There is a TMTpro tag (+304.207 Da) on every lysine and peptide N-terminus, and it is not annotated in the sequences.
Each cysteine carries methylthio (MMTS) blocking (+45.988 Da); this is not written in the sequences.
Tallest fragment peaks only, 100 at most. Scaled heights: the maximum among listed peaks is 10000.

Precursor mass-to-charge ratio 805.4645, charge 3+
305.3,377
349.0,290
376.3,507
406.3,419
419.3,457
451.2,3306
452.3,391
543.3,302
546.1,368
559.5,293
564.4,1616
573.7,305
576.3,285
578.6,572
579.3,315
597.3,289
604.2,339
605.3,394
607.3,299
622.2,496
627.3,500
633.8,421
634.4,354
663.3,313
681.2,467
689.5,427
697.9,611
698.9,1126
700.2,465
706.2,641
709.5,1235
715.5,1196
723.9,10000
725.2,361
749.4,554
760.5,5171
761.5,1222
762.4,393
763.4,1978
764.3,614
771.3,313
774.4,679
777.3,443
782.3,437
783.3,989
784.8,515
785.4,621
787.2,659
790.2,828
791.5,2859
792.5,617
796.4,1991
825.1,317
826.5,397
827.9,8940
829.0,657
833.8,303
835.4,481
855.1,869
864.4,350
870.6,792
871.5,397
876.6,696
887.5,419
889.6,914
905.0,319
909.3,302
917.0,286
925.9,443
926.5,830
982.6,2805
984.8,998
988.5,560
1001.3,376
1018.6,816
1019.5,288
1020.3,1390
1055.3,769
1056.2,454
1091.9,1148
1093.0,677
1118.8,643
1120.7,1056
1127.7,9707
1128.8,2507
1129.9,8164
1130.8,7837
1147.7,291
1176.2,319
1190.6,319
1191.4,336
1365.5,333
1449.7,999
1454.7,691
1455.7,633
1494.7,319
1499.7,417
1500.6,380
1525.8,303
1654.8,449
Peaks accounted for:
451.2,y1
564.4,y2
760.5,y4
889.6,y5
1018.6,y6
1147.7,y7
790.2,y8++
855.1,y9++
984.8,y11++
1020.3,y12++
376.3,b1
706.2,b4
835.4,b5
634.4,b6++
698.9,b7++
1525.8,b8
763.4,b8++
1654.8,b9
827.9,b9++
876.6,b10++
982.6,b12++
419.3,a2
452.3,y1 13C
761.5,y4 13C
1019.5,y6 13C
Top hit: AAMQEKEEEPVIK, almost certain
Molecular formula: C88[13C]21H183N19[15N]6O32S; Calculated mass: 2413.3708 Da; Precursor mass error: +0.3 ppm; Intensity explained: 32%; Cleavages seen: 11 of 12; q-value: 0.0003; Observed mass: 2413.372 Da; Order not fixed by the main ion series: M3-Q4

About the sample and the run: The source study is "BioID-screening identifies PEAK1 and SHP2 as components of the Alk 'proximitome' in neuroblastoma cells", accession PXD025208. The sample under study is from Homo sapiens. Recorded for this sample: strain: neuroblastoma cell line expressing inducible ALK-BirA*; material: cells; extract: streptavidin pull-down of biotinylated proteins. Cleaved with trypsin. Mass spectrometer Orbitrap Fusion Lumos, fragmentation CID. Fragment m/z values are accurate only to about 0.5.